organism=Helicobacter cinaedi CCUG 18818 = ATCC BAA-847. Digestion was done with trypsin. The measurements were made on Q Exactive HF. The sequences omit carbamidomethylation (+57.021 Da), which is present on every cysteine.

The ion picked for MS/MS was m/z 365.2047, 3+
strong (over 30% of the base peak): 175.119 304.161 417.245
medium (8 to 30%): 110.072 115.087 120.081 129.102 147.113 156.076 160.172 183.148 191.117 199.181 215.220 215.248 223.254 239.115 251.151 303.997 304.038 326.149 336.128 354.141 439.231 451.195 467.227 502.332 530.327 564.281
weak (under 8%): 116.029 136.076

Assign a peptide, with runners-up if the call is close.
#1 N(deam)THIPLLER | 98%

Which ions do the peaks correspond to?
175.12 -> y1, 304.16 -> y2, 417.25 -> y3, 530.33 -> y4, 354.14 -> b3, 467.23 -> b4, 564.28 -> b5, 336.13 -> b3-H2O, 326.15 -> a3, 439.23 -> a4, 239.12 -> internal TH, 251.15 -> internal HI, 110.07 -> immonium H